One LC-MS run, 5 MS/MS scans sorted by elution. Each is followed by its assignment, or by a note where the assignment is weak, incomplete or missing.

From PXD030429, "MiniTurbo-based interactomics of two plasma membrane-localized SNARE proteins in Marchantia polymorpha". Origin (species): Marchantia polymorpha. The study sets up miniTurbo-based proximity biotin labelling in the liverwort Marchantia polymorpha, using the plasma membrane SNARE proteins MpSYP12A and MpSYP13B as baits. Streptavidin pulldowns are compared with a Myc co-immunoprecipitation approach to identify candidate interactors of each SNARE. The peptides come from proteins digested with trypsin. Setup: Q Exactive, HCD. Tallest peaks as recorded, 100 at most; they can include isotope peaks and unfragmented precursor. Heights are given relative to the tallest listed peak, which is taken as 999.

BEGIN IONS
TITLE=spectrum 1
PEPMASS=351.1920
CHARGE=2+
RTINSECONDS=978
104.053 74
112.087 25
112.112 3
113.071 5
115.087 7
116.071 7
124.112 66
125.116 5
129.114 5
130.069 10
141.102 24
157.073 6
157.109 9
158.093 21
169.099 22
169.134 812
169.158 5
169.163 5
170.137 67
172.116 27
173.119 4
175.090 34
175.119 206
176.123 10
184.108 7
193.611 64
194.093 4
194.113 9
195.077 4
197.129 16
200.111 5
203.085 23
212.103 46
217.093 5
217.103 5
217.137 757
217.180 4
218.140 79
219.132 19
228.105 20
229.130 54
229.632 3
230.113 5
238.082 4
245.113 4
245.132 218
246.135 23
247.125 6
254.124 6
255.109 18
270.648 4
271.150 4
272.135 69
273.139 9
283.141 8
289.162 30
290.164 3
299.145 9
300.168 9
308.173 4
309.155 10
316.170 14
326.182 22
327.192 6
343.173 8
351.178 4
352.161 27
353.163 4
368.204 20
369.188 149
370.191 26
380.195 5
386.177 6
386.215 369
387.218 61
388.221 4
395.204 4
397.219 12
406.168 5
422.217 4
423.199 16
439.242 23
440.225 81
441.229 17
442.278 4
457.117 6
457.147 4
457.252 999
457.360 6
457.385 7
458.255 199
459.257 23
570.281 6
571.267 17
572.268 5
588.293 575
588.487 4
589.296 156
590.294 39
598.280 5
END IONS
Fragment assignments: none made
Proposed peptides: unknown
Measured neutral mass: 700.369 Da

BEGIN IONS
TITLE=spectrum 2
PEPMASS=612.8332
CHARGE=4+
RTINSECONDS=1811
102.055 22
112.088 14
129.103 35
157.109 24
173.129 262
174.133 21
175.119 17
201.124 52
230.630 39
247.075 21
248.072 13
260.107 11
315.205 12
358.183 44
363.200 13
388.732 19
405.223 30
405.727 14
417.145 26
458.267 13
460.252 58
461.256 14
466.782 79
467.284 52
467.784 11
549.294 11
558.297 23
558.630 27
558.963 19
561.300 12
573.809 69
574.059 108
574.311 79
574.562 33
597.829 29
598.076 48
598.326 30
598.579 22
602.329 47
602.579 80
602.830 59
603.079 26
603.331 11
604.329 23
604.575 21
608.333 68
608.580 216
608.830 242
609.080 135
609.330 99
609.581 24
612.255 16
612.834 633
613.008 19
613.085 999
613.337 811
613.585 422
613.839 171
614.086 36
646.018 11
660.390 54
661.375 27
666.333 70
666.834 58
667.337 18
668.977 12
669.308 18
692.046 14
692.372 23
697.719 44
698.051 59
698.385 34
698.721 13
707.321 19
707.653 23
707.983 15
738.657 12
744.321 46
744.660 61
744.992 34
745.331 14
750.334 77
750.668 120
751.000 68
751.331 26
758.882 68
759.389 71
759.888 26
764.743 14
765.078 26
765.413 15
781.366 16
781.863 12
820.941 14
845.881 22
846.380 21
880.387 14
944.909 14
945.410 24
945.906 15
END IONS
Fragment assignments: 175.12 [y1 +R], 388.73 [y7++], 466.78 [y8++ +R], 697.72 [y21+++], 358.18 [b3 +SNR], 405.22 [b7++], 758.88 [b16++], 558.30 [b17+++ +R], 157.11 [y1-H2O], 458.27 [y8-NH3++], 692.37 [b15-H2O++], 608.33 [precursor-H2O++++], 608.58 [precursor-NH3++++], 612.83 [precursor++++], 112.09 [immonium R-NH3], 405.73 [b7++ iso1], 467.28 [y8++ iso1], 467.78 [y8++ iso2], 558.63 [b17+++ iso1], 558.96 [b17+++ iso2], 608.83 [precursor-NH3++++ iso1], 609.08 [precursor-NH3++++ iso2], 609.33 [precursor-NH3++++ iso3], 613.09 [precursor++++ iso1], 613.34 [precursor++++ iso2], 613.59 [precursor++++ iso3], 698.05 [y21+++ iso1], 698.39 [y21+++ iso2], 698.72 [y21+++ iso3], 759.39 [b16++ iso1], 759.89 [b16++ iso2]
Proposed peptides:
* SNRPPTRPIGGGPGGDRPPRGPPR (confidence 0.55)
Measured neutral mass: 2447.304 Da

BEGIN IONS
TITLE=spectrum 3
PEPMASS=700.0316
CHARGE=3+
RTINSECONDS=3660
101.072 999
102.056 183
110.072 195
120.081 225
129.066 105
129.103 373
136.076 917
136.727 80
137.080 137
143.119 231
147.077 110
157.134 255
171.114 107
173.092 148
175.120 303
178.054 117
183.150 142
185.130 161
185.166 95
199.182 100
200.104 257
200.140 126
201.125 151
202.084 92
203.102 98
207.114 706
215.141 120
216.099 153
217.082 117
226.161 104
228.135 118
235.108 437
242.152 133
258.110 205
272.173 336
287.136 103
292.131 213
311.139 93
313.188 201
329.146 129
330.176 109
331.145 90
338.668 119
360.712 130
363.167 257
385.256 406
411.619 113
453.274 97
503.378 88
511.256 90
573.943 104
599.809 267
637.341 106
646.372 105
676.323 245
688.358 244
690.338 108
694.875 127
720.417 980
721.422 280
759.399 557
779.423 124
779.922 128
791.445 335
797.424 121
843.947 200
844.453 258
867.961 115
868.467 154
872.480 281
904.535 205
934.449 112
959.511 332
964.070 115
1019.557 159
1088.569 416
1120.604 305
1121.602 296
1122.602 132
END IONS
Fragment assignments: none made
Proposed peptides: unknown
Measured neutral mass: 2097.073 Da

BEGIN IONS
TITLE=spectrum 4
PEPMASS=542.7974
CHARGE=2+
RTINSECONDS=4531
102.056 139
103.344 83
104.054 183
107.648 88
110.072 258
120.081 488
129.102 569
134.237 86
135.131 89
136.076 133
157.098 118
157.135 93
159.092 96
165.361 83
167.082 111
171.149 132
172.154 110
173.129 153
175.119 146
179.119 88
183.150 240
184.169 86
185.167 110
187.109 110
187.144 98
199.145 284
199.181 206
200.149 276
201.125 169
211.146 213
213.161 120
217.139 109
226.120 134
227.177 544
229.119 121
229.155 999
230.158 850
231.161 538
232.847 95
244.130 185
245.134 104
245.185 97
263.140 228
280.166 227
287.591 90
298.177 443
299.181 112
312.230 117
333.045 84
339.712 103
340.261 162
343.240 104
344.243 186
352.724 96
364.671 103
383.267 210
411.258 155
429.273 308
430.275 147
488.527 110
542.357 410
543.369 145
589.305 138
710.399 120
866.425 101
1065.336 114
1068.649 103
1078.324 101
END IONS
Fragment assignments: none made
Proposed peptides: no peptide assigned
Measured neutral mass: 1083.580 Da

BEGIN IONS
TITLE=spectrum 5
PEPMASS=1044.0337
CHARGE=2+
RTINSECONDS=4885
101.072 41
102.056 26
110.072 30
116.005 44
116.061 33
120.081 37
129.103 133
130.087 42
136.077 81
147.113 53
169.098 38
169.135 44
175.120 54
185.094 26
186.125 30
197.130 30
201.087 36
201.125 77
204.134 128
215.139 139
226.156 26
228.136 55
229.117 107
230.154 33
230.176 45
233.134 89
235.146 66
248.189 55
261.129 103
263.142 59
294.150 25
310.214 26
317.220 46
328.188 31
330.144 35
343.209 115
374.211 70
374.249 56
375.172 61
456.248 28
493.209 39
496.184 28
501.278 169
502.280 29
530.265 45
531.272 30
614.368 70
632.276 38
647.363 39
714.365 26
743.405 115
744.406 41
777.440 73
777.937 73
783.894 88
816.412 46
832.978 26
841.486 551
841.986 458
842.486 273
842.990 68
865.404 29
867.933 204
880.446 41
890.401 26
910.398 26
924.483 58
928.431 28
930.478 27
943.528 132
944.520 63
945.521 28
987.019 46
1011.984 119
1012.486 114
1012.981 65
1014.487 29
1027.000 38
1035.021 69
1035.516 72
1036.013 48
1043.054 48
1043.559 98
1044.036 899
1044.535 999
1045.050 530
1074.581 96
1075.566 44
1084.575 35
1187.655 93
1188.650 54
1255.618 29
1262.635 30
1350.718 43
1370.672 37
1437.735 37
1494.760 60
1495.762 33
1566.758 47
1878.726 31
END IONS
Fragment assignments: 147.11 [y1 +K], 204.13 [y2 +G], 317.22 [y3 +I], 647.36 [y7], 816.41 [y16++], 880.45 [y17++ +Q], 229.12 [b2 +DL], 328.19 [b3 +V], 456.25 [b4 +Q], 129.10 [y1-H2O], 130.09 [y1-NH3], 186.13 [y2-H2O], 201.13 [a2], 1035.02 [precursor-H2O++], 1044.04 [precursor++], 101.07 [immonium Q], 102.06 [immonium E], 1035.52 [precursor-H2O++ iso1], 1036.01 [precursor-H2O++ iso2], 1044.54 [precursor++ iso1]
Proposed peptides:
* DLVQGLAEEEREASSVGIGK (confidence 0.90)
Modifications: none; Formula: C87H147N25O34; Measured neutral mass: 2086.053 Da; Residues the ladder does not order: D1-L2, G5-A13, S14-G17